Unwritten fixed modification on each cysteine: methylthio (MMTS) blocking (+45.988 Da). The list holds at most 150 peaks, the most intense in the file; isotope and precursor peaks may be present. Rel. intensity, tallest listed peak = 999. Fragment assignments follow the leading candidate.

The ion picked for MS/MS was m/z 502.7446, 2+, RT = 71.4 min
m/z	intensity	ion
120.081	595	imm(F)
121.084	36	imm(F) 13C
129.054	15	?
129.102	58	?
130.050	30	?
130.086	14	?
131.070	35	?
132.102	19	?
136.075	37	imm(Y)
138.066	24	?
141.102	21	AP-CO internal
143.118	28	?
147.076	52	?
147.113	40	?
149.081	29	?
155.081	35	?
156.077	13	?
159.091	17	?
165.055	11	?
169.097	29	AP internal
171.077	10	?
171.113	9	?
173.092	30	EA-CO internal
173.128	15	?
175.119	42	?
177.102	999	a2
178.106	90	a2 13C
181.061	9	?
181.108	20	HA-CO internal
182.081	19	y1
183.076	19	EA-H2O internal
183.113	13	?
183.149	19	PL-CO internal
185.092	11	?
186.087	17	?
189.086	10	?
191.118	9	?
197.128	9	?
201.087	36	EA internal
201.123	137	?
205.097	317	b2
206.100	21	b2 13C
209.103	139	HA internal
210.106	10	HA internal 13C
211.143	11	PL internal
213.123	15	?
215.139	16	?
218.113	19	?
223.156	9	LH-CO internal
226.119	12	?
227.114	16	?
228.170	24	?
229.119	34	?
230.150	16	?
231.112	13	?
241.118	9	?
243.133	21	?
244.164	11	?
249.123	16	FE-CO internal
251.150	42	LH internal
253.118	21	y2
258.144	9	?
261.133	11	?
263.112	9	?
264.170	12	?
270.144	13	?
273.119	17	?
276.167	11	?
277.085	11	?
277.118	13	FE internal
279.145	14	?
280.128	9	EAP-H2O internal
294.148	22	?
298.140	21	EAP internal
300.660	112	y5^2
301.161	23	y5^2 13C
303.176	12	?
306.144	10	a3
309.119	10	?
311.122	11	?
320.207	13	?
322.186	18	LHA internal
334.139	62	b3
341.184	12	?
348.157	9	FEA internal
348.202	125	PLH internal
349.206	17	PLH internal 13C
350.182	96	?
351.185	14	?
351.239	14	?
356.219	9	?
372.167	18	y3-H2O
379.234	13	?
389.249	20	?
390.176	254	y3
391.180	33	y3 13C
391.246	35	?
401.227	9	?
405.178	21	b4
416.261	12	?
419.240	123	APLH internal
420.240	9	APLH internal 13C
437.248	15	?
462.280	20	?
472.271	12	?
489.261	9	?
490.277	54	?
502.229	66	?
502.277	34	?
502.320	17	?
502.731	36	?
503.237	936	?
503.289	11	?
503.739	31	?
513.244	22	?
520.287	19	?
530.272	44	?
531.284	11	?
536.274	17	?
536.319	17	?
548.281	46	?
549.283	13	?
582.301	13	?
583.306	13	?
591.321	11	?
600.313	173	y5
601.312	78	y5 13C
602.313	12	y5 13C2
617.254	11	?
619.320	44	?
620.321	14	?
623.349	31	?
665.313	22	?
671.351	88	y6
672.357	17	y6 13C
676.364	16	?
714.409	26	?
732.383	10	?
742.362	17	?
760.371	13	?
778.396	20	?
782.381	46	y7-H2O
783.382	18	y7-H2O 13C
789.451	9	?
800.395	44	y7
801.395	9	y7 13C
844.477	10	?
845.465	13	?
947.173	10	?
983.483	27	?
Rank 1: GFEAPLHAY (prob. 99%)
Modifications: none
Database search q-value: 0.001
Specificity: one end was not made by the enzyme
Order not fixed by the main ion series: G1-F2, P5-L6

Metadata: The sample material stems from Marchantia polymorpha. Proteins were subjected to digestion with trypsin. The instrument in this experiment was Orbitrap Exploris 480; ions were fragmented by HCD.